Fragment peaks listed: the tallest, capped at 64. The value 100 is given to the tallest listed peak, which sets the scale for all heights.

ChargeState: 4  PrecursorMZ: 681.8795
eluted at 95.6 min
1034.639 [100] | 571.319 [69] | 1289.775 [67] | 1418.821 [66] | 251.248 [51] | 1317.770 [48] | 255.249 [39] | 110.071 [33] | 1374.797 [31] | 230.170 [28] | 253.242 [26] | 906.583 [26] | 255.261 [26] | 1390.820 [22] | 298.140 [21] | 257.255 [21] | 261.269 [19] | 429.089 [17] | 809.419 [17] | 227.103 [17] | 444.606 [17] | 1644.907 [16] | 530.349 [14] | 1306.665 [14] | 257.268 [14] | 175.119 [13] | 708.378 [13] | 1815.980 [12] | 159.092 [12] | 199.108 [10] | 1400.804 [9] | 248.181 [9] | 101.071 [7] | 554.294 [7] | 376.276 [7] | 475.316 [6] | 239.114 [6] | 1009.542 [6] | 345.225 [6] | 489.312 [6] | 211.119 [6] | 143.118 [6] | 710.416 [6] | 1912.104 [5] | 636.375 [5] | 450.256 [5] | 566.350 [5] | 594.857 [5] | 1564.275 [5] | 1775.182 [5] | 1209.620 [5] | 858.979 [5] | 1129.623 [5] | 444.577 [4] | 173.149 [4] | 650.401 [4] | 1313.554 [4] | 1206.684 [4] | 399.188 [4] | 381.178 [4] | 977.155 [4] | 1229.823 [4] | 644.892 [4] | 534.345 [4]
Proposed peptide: (+229.16)-GYVK(+229.16)AGPWTPEATVTHPEAVR
Reliability: secure
PTMs: a TMT 6/10/11-plex tag on the N-terminus and a TMT 6/10/11-plex tag on K4; Mass error: +3.2 ppm; Intensity explained: 62%; Bonds covered: 15 of 20; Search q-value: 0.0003; Observed mass: 2723.489 Da; Order taken from the database: G1-Y2, V3-K4, T13-V14, P17-E18, A19-V20
Annotated peaks: 110.071 immonium H; 159.092 immonium W; 175.119 y1; 199.108 internal TP; 211.119 internal TH-CO; 227.103 internal PE; 230.170 cleaved tag; 239.114 internal TH; 298.140 internal PEA; 345.225 y3; 399.188 internal TPEA; 450.256 b2; 489.312 b5²⁺; 554.294 y5-NH3; 566.350 b7²⁺; 571.319 y5; 708.378 y6; 809.419 y7; 906.583 b4; 1009.542 y9; 1034.639 b6; 1209.620 y11; 1289.775 a8; 1306.665 y12; 1317.770 b8; 1390.820 a9; 1400.804 b9-H2O; 1418.821 b9; 1644.907 b11

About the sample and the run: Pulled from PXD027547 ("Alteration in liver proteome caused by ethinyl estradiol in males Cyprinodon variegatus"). The specimen is from Cyprinodon variegatus. Sample details: run type: fraction series; material: liver; sex: male; TMT mix: 5 ethinyl estradiol 100 ng/L pools and 5 solvent control (DMSO) pools; time: 7 days exposure. Digestion: trypsin. These spectra were measured on LTQ Orbitrap Elite.